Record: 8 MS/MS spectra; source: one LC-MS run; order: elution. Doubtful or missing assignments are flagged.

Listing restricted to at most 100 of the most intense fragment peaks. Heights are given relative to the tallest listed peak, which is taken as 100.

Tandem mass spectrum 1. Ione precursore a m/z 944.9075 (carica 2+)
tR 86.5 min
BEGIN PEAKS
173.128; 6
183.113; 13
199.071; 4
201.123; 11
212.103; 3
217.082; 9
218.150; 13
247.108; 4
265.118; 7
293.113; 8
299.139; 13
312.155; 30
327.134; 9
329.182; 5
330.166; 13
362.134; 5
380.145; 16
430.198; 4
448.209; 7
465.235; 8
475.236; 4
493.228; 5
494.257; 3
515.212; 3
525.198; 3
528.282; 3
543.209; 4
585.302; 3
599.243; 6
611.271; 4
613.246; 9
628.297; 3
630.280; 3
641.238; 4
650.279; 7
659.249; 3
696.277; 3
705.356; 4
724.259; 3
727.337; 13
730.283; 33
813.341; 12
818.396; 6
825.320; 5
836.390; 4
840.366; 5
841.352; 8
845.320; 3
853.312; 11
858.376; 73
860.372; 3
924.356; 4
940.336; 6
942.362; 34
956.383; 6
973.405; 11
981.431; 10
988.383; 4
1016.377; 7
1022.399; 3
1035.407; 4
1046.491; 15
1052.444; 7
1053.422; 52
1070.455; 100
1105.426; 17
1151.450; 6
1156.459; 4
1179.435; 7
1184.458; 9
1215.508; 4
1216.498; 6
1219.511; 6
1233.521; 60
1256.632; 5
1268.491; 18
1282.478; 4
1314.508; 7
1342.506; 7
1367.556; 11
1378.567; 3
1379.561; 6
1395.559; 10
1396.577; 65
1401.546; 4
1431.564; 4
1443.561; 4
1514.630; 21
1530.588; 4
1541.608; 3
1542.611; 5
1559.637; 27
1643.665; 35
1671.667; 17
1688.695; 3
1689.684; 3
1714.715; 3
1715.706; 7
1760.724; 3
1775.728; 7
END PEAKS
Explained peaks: 218.15 y2 | 494.26 y4 | 705.36 y6 | 836.39 y7 | 973.41 y8 | 1070.46 y9 | 1233.52 y10 | 1396.58 y11 | 1559.64 y12 | 1688.70 y13 | 1775.73 y14 | 201.12 b2 | 330.17 b3 | 493.23 b4 | 1053.42 b8 | 1184.46 b9 | 1395.56 b11 | 1542.61 b12 | 1671.67 b13 | 329.18 y3-H2O | 818.40 y7-H2O | 956.38 y8-NH3 | 1052.44 y9-H2O | 1215.51 y10-H2O | 1216.50 y10-NH3 | 1378.57 y11-H2O | 1379.56 y11-NH3 | 183.11 b2-H2O | 312.16 b3-H2O | 1035.41 b8-H2O | 173.13 a2 | 465.24 a4 | 1156.46 a9 | 1367.56 a11 | 1514.63 a12 | 1643.67 a13 | 199.07 internal SE-H2O | 212.10 internal PN | 217.08 internal SE | 265.12 internal EY-CO | 293.11 internal EY | 299.14 internal YY-CO | 327.13 internal YY | 362.13 internal SEY-H2O | 380.15 internal SEY | 543.21 internal SEYY | 1689.68 y13 13C
Peptide call: LSEYYYPDMPNFEAK with a sodium ion in place of a proton (+21.982 Da); the site is not settled
Estimated probability: 90%
Lower-ranked matches: nothing close

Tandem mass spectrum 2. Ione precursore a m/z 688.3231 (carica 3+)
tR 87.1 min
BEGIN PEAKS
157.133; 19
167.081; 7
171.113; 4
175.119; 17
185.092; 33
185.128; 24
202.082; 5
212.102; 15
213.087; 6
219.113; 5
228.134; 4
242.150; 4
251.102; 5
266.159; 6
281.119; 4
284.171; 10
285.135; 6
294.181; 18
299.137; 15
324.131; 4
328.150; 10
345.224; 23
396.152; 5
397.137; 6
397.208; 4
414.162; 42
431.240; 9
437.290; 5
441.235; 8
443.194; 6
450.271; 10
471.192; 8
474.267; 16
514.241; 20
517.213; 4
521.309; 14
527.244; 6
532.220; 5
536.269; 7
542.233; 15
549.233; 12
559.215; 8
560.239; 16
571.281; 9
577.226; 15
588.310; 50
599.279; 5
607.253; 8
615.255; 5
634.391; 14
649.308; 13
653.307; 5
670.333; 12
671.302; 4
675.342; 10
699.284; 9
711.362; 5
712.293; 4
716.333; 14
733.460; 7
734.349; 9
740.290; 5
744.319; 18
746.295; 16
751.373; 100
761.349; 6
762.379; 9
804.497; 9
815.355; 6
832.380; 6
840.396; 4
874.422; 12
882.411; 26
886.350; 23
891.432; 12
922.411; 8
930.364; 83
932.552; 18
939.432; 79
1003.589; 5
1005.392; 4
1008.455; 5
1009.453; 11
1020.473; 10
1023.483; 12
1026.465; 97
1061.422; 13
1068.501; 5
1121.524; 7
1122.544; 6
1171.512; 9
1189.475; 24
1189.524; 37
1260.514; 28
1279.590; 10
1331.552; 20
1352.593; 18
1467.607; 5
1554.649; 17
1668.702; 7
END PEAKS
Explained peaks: 175.12 y1 | 345.22 y3 | 474.27 y4 | 588.31 y5 | 751.37 y6 | 882.41 y7 | 939.43 y8 | 1026.47 y9 | 1189.52 y10 | 1352.59 y11 | 1467.61 y12 | 1554.65 y13 | 1668.70 y14 | 185.13 b2 | 711.36 b7 | 874.42 b8 | 571.28 y5-NH3 | 734.35 y6-NH3 | 922.41 y8-NH3 | 1008.46 y9-H2O | 1171.51 y10-H2O | 1020.47 b9-NH3 | 157.13 a2 | 171.11 internal GL | 202.08 internal NS | 212.10 internal PN | 251.10 internal YS | 299.14 internal PNS | 396.15 internal YYS-H2O | 414.16 internal YYS | 577.23 internal PNSDY | 740.29 internal PNSDYY
Peptide call: ALLPNSDYYSGMYNQ(+0.98)GLR
Estimated probability: 95%
Lower-ranked matches: nothing close
Theoretical neutral mass: 2061.9466 Da | Precursor error: +0.4 ppm | Cleavages seen: 14 of 17 | From protein: Radial spoke head 1 homolog (g.18196, A0A1B6FDP7) | Residues: 33-50

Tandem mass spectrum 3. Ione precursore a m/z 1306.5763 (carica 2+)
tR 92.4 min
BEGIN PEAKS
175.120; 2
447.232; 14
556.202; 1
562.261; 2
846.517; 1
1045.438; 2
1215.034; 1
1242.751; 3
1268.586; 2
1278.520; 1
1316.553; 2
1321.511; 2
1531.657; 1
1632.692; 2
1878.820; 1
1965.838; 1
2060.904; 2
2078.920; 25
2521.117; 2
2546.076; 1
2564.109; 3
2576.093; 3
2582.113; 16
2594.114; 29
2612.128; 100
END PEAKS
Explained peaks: none
Peptide call: not identified

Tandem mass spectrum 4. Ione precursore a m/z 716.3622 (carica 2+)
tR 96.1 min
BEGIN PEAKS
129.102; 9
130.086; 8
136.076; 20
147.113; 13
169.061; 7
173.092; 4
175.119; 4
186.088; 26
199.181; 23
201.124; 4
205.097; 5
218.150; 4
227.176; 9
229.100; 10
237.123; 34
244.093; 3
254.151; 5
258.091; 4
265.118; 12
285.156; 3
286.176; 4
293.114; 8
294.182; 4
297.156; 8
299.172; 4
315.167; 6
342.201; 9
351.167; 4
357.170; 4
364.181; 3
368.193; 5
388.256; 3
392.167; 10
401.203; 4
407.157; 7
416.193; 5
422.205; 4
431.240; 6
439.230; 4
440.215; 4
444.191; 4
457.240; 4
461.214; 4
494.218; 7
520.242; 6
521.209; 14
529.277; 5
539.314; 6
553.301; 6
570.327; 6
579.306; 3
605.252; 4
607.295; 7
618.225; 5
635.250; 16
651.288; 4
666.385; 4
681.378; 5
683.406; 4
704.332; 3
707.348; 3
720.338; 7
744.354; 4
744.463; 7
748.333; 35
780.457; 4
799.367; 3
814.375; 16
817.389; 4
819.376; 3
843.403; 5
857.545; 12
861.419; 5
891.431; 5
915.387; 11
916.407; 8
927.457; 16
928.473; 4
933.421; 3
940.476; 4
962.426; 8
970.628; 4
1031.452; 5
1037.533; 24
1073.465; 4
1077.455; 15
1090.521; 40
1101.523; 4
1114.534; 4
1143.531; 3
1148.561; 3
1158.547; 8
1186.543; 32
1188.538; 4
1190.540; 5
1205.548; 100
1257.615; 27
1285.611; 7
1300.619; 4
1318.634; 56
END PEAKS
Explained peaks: 147.11 y1 | 814.38 y7 | 927.46 y8 | 1090.52 y9 | 1205.55 y10 | 1318.63 y11 | 227.18 b2 | 342.20 b3 | 915.39 b7 | 1186.54 b10 | 1285.61 b11 | 129.10 y1-H2O | 130.09 y1-NH3 | 286.18 y3-NH3 | 1300.62 y11-H2O | 199.18 a2 | 1158.55 a10 | 1257.62 a11 | 136.08 immonium Y
Peptide call: ILDYLC(+57.02)DLTGVK, carrying a sodium ion in place of a proton (+21.982 Da) at an undetermined site
Estimated probability: 90%
Lower-ranked matches: nothing close
From protein: Uncharacterized protein (g.23426, A0A1B6EKV8) | Residues: 83-94

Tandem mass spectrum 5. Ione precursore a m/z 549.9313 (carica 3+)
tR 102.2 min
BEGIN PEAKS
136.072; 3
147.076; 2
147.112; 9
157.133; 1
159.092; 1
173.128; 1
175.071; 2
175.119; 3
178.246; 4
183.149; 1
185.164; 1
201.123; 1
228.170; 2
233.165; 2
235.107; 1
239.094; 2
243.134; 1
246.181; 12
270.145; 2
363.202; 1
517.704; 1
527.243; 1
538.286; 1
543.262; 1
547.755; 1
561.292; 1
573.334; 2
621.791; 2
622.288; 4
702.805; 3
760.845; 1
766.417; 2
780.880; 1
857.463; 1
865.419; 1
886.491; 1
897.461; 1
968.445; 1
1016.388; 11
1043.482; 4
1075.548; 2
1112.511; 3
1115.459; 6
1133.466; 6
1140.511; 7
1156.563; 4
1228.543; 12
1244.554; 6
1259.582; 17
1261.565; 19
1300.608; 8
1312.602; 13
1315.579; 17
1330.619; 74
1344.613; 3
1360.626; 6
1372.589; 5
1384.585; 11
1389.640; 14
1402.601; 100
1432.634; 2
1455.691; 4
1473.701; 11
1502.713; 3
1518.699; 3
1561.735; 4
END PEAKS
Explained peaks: none
Peptide call: no confident match

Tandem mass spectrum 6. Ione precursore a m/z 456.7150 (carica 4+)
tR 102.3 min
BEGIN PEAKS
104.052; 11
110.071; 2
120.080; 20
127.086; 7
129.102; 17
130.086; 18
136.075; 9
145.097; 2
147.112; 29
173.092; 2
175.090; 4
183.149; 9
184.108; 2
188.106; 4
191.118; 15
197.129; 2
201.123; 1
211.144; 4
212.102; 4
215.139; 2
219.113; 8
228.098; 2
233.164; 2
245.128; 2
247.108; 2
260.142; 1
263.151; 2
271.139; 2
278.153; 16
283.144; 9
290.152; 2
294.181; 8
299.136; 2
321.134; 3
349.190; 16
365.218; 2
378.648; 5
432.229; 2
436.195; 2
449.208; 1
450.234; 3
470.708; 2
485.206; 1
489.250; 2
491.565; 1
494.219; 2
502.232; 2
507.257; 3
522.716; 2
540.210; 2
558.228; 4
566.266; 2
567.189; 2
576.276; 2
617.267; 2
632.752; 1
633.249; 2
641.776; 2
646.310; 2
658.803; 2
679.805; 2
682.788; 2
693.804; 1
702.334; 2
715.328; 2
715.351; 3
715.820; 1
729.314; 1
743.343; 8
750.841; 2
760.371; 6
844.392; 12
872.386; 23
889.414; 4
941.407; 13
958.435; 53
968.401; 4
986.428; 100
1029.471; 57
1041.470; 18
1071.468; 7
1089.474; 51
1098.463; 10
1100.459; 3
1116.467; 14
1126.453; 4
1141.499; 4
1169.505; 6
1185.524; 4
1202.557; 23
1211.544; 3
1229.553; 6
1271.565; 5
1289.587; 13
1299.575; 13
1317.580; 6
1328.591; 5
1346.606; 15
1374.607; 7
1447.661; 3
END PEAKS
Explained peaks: 147.11 y1 | 278.15 y2 | 349.19 y3 | 450.23 y4 | 507.26 y5 | 219.11 b2 | 872.39 b7 | 986.43 b8 | 1317.58 b11 | 1374.61 b12 | 129.10 y1-H2O | 130.09 y1-NH3 | 260.14 y2-H2O | 432.23 y4-H2O | 489.25 y5-H2O | 245.13 y5-H2O^2 | 576.28 y6-H2O | 632.75 y11-H2O^2 | 633.25 y11-NH3^2 | 1299.58 b11-H2O | 191.12 a2 | 844.39 a7 | 958.44 a8 | 1289.59 a11 | 1346.61 a12 | 104.05 immonium M | 120.08 immonium F | 136.08 immonium Y
Peptide call: AFIPLYENMLSGTAMK and a calcium ion in place of two protons (+37.947 Da), position not fixed by the fragments
Estimated probability: 90%
Lower-ranked matches: nothing close
From protein: Cytosol aminopeptidase (g.23098, A0A1B6G7K8) | Residues: 317-332

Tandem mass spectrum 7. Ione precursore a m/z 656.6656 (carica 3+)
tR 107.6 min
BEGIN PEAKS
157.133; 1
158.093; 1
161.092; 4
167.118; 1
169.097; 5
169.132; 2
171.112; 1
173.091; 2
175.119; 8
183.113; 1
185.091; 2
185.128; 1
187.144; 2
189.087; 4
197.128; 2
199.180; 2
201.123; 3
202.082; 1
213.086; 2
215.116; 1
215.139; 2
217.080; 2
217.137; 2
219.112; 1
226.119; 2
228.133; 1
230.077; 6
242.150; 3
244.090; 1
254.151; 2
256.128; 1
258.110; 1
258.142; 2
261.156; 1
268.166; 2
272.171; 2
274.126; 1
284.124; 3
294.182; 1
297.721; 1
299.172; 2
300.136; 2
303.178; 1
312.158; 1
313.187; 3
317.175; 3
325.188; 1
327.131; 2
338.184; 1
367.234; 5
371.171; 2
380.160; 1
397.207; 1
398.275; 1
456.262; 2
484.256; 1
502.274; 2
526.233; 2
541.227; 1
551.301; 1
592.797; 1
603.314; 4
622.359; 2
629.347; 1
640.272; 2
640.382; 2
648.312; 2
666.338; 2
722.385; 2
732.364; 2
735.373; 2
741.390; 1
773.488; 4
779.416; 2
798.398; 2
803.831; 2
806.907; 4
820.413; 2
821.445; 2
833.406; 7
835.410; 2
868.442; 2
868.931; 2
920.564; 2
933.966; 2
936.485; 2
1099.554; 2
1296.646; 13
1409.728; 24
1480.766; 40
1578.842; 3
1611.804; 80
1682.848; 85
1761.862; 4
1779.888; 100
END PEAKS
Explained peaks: 175.12 y1 | 502.27 y4 | 603.31 y5 | 1296.65 y11 | 1409.73 y12 | 1480.77 y13 | 1611.80 y14 | 1682.85 y15 | 1779.89 y16 | 933.97 y17^2 | 189.09 b2 | 158.09 y1-NH3 | 484.26 y4-H2O | 732.36 y13-NH3^2 | 833.41 y15-NH3^2 | 1761.86 y16-H2O | 161.09 a2 | 258.14 a3 | 157.13 internal AI-CO | 169.10 internal PA | 183.11 internal SL-H2O | 185.09 internal SP | 185.13 internal AI | 187.14 internal LT-CO | 197.13 internal LT-H2O | 201.12 internal SL | 215.14 internal LT | 242.15 internal LQ | 256.13 internal SPA | 300.14 internal PAM | 371.17 internal PAMA
Peptide call: TSPAMAILQSLTETQQAR plus a sodium ion in place of a proton (+21.982 Da), site not determined
Estimated probability: 90%
Lower-ranked matches: nothing close
From protein: Uncharacterized protein (g.26822, A0A1B6FZ66) | Residues: 2-19

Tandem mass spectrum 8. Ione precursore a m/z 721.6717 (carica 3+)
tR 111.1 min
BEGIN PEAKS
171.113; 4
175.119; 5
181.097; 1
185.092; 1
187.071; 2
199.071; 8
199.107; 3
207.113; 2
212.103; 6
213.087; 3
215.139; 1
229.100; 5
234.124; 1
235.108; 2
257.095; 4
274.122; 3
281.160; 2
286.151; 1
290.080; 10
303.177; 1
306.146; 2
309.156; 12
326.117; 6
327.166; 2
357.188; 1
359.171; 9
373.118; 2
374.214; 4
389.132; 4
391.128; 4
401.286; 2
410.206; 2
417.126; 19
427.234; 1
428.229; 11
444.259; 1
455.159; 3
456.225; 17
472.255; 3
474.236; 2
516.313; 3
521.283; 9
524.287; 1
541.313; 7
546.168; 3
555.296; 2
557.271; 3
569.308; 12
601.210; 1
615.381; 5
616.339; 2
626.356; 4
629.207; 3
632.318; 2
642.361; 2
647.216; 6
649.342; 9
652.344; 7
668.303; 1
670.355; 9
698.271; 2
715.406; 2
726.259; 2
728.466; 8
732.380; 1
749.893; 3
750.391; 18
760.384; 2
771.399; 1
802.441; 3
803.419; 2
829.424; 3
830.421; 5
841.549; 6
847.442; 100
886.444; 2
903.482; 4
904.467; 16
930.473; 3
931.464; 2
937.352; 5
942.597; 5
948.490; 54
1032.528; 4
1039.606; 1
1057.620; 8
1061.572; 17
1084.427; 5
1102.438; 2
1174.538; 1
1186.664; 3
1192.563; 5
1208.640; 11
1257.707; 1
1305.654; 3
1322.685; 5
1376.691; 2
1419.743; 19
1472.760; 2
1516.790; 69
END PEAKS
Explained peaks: 175.12 y1 | 303.18 y2 | 374.21 y3 | 521.28 y4 | 649.34 y5 | 750.39 y6 | 847.44 y7 | 948.49 y8 | 1061.57 y9 | 1208.64 y10 | 1322.69 y11 | 1419.74 y12 | 1516.79 y13 | 257.10 b2 | 417.13 b3 | 546.17 b4 | 647.22 b5 | 1102.44 b9 | 286.15 y2-NH3 | 357.19 y3-NH3 | 632.32 y5-NH3 | 732.38 y6-H2O | 829.42 y7-H2O | 830.42 y7-NH3 | 930.47 y8-H2O | 931.46 y8-NH3 | 1305.65 y11-NH3 | 749.89 y13-H2O^2 | 629.21 b5-H2O | 726.26 b6-H2O | 937.35 b8-H2O | 1084.43 b9-H2O | 229.10 a2 | 389.13 a3 | 171.11 internal TP-CO | 181.10 internal TP-H2O | 199.11 internal TP | 212.10 internal PN | 215.14 internal IT | 274.12 internal LC(+57.02) | 290.08 internal C(+57.02)E | 309.16 internal PPN | 327.17 internal PTQ | 359.17 internal PNF | 373.12 internal C(+57.02)ET-H2O | 391.13 internal C(+57.02)ET | 410.21 internal TPPN | 456.23 internal PPNF | 472.26 internal PNFI | 474.24 internal PTQF | 569.31 internal PPNFI | 670.36 internal PPNFIT
Peptide call: C(+39.99)LC(+57.02)ETPPNFITPTQFAQR
Estimated probability: 75%
Lower-ranked matches: something unlisted, 25%

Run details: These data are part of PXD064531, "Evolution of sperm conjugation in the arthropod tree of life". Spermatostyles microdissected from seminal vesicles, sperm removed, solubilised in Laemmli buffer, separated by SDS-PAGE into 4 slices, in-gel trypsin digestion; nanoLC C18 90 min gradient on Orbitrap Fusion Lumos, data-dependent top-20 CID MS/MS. The sample: organism: Cuerna striata; material: spermatostyles (pooled from several males); extract: SDS-PAGE gel slice, in-gel tryptic digest; fraction: gel slice 2. Digestion enzyme: trypsin. The instrument used was Orbitrap Fusion Lumos.